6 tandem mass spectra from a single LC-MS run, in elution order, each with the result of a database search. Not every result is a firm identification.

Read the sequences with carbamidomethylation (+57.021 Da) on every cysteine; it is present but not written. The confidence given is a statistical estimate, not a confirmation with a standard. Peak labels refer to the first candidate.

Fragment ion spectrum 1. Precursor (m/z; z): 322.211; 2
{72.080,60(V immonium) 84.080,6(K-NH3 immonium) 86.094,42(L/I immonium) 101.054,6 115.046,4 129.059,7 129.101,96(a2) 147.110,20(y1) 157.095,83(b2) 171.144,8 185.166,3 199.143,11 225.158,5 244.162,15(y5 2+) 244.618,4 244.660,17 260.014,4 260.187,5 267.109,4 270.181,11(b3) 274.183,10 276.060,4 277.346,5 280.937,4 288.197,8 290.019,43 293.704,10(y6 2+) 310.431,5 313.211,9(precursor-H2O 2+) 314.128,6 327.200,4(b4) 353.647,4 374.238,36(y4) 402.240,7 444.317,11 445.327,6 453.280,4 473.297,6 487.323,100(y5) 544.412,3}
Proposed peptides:
1) GVLGGLK: 55%

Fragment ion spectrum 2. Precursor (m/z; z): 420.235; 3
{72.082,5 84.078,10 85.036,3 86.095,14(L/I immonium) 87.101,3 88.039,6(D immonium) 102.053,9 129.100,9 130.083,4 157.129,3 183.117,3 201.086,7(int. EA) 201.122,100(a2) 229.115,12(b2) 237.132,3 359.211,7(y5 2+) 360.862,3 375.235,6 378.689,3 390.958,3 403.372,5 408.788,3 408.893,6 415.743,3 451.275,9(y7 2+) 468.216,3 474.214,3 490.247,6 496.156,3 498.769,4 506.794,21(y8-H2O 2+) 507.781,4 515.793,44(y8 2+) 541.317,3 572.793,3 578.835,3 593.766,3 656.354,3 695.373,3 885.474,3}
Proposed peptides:
1) LDEALRSWLR: 35%

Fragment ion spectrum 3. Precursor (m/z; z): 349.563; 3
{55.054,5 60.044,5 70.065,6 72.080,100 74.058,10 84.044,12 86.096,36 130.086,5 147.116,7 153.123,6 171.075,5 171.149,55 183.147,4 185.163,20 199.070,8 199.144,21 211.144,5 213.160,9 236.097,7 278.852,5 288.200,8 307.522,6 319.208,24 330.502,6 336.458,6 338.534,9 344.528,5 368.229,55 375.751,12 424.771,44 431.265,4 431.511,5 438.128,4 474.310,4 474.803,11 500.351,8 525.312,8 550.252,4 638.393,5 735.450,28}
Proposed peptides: not identified

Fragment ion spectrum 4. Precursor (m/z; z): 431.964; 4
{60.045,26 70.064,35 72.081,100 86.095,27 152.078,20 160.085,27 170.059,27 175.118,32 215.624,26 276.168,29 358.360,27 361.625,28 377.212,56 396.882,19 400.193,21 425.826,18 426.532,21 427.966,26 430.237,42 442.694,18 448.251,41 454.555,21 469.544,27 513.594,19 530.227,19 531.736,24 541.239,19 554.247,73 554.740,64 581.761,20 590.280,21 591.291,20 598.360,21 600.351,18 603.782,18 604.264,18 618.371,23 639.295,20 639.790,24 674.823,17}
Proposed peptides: no confident match

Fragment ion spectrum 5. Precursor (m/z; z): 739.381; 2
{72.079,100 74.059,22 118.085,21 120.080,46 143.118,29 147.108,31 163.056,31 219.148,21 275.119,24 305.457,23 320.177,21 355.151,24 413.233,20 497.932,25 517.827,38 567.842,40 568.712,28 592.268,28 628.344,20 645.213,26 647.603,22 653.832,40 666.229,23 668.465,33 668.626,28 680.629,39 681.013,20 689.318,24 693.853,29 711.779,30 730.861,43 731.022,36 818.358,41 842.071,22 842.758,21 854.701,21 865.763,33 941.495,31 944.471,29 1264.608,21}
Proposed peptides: not identified

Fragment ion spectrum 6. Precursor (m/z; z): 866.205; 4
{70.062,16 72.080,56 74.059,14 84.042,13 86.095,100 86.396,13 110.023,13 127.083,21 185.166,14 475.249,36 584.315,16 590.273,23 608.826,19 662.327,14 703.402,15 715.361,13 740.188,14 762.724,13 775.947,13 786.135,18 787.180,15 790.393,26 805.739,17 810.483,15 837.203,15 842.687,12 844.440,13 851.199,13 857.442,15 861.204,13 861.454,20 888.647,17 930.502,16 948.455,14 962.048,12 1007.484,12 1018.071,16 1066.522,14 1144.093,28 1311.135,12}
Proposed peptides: unassigned

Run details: The sample comes from Morus alba. Sample details: material: suspension culture cells; extract: total protein, phenol extraction, tryptic digest. Protein cleavage by trypsin. The mass spectrometer used was 6550 iFunnel Q-TOF LC/MS, with CID as the fragmentation method.